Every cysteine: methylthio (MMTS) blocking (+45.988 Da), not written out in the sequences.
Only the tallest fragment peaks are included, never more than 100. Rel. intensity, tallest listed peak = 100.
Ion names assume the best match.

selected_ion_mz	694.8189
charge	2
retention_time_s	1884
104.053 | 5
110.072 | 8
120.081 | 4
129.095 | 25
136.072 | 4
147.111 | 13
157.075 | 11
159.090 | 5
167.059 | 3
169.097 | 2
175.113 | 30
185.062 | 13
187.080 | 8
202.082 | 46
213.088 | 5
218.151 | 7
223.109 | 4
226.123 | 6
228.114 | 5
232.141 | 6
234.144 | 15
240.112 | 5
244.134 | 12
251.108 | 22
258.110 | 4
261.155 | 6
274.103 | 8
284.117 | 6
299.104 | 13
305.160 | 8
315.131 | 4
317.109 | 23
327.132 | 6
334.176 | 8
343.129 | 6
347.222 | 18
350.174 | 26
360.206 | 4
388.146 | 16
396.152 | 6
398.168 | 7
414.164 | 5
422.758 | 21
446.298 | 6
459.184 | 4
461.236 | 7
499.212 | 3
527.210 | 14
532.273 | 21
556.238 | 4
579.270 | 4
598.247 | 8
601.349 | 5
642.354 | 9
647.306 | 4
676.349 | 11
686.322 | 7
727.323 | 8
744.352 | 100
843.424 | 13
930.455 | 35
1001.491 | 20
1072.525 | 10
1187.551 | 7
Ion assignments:
147.111  y1
218.151  y2
461.236  y4
532.273  y5
647.306  y6
744.352  y7
843.424  y8
930.455  y9
1001.491  y10
1072.525  y11
1187.551  y12
202.082  b2
317.109  b3
388.146  b4
459.184  b5
727.323  y7-NH3
213.088  int PD
258.110  int DAA
274.103  int SDA
315.131  int ANE
398.168  int PDAN
527.210  int PDANE
598.247  int PDANEA
Match: NSDAASVPDANEAK - confident
PTMs: none
Monoisotopic mass: 1387.6216 Da
Intensity explained: 51%
Backbone bonds with an ion: 11 of 13
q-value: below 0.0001
Source protein: Heparin binding growth factor (HDGF, A0A8V1AE27)

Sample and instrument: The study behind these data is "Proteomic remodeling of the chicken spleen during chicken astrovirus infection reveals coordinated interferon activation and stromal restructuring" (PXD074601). The sample material stems from Gallus gallus. The sample: strain: specific-pathogen-free White Leghorn; material: spleen; time: 4 days post-infection. The proteins were cleaved with trypsin. Analysis was carried out on Q Exactive.